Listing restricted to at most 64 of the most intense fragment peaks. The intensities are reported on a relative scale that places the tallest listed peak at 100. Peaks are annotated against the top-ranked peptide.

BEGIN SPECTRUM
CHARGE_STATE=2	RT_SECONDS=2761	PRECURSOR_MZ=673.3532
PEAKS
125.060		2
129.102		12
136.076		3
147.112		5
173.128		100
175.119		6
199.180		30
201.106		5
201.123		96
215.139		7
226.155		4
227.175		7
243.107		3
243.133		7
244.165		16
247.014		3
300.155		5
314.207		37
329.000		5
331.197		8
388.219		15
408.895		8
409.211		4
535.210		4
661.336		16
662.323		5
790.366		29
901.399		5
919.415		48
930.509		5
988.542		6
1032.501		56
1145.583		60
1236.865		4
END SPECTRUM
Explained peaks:
| m/z | ion |
|---|---|
| 173.128 | a2 |
| 201.123 | b2 |
| 1145.583 | y10 |
| 1032.501 | y9 |
| 919.415 | y8 |
| 314.207 | b3 |
| 199.180 | II-CO internal |
| 790.366 | y7 |
| 661.336 | y6 |
| 244.165 | y2 |
| 388.219 | y4 |
| 129.102 | y1-H2O |
| 331.197 | y3 |
| 215.139 | IE-CO internal |
| 227.175 | II internal |
| 243.133 | IE internal |
| 147.112 | y1 |
| 901.399 | y8-H2O |
| 226.155 | y2-H2O |
Assignment: TVIIEQ(deam)SWGSPK
Match confidence: 99%
Mods: deamidation on Q6
Chemical formula: C61H96N14O20
Calculated mass: 1344.6925 Da
Taxon: Homo sapiens
Order taken from the database: T1-V2, S7-W8

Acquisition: The sample comes from Homo sapiens. Digestion was done with trypsin. Note that fragmentation was by HCD.